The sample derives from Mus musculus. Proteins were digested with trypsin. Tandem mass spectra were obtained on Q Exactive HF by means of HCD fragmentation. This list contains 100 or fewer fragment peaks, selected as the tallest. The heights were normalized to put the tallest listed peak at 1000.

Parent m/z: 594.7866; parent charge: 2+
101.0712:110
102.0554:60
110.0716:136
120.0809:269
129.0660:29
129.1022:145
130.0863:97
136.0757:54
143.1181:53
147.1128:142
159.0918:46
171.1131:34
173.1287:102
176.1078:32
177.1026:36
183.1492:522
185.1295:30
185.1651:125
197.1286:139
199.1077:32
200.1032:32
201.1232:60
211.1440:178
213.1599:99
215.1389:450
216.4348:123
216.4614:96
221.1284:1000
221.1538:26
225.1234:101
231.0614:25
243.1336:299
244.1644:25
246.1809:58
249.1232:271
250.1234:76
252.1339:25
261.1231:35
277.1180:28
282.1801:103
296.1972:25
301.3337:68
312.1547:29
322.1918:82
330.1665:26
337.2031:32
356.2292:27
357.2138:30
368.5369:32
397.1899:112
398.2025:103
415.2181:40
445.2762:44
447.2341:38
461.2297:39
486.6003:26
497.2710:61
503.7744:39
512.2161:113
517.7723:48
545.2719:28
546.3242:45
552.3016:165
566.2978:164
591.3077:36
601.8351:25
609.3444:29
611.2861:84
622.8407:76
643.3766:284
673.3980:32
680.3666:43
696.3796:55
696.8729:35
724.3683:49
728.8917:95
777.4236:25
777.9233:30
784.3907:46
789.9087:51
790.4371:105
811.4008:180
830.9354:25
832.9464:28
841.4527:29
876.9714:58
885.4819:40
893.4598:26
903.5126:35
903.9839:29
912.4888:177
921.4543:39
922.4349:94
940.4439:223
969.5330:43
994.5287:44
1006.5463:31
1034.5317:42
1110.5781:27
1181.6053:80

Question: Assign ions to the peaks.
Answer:
- 147.1128: y1
- 250.1234: y2
- 397.1899: y3
- 512.2161: y4
- 611.2861: y5
- 724.3683: y6
- 811.4008: y7
- 940.4439: y8
- 249.1232: b2
- 129.1022: y1-H2O
- 130.0863: y1-NH3
- 922.4349: y8-H2O
- 221.1284: a2
- 312.1547: int ESL-H2O
- 330.1665: int ESL
- 415.2181: int SLVD
- 102.0554: imm E
- 120.0809: imm F

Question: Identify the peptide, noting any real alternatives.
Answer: TFESLVDFCK - 99%